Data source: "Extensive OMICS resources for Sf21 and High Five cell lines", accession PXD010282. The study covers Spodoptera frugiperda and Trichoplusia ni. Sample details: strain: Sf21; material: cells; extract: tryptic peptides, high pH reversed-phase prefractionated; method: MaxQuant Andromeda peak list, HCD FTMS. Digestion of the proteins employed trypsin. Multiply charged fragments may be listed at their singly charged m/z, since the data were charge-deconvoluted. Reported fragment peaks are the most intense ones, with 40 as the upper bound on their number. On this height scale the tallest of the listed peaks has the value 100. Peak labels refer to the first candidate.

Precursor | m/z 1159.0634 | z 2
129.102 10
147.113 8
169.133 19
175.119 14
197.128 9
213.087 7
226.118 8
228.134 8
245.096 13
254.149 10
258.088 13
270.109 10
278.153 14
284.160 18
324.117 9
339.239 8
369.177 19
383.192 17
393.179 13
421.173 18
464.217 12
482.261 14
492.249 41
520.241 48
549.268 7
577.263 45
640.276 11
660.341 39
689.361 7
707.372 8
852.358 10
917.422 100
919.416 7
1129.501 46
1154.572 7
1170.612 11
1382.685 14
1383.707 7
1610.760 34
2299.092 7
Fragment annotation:
147.113 y1 +K
278.153 y2 +M
393.179 y3 +D
464.217 y4 +A
660.341 y6 +PV
917.422 y8 +PC[Carbamidomethyl]
1129.501 y10 +PD
1610.760 y15
226.118 b2 +QP
707.372 b7
129.102 y1-H2O
324.117 b3-NH3
421.173 b4-NH3
520.241 b5-NH3
577.263 b6-NH3
689.361 b7-H2O
1170.612 b12-H2O
1382.685 b14-H2O
169.133 int PV-CO
197.128 int PV
213.087 int PD
254.149 int PVG
258.088 int PC[Carbamidomethyl]
270.109 int PGD
369.177 int DPVG
383.192 int LPGD
482.261 int PGDVI
640.276 int PC[Carbamidomethyl]PVAD
Rank 1: QPDPVGLPGDVIPDPC[Carbamidomethyl]PVADMK - 90%
Modified residues: carbamidomethylation on C16 | Elemental formula: C101H161N25O33S2 | Calculated mass: 2316.1130 Da | Explained intensity: 80% | Bond coverage: 9 of 21 | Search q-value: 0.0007 | Neutral mass: 2316.112 Da | Stretches of unproven order: Q1-P2, D3-L7, P8-I12, P13-D14, P15-C16, P17-V18